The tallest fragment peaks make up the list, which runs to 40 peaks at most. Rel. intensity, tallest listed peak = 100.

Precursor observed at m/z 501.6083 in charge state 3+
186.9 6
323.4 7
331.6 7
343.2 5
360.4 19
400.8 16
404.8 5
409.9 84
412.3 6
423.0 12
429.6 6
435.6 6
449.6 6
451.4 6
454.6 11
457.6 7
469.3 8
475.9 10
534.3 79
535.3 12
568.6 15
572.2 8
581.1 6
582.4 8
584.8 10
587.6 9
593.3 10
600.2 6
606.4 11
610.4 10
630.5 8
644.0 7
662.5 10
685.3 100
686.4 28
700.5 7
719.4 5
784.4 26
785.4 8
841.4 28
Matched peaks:
y5: 534.3
y6^2: 331.6
y7: 719.4
y7^2: 360.4
y8^2: 409.9
b6: 685.3
b7: 784.4
b8: 841.4
b8-H2O^2: 412.3
y8-H2O^2 or b12^3: 400.8
y5 M+1: 535.3
b6 M+1: 686.4
b7 M+1: 785.4
Best candidate: [Carbamidomethyl]-TRLAADVGKGSSQR
Chance of being right: 0.35
Neutral mass: 1501.803 Da

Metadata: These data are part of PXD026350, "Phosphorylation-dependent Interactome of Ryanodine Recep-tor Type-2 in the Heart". Species: Mus musculus. The study maps proteins that bind the cardiac ryanodine receptor RyR2 in mouse ventricles and asks how phosphorylation at serine 2814 changes these interactions. Wild-type ventricular lysates were pulled down with anti-RyR2 antibody, IgG isotype control or beads only. Parallel anti-RyR2 pull-downs were done from wild-type, S2814A (non-phosphorylatable) and S2814D (phosphomimetic) knock-in mice. Conditions of this sample: material: heart ventricle lysate. Digested with trypsin. Setup: LTQ Orbitrap Discovery, CID. Low-resolution MS/MS; allow 0.5 m/z on fragment masses.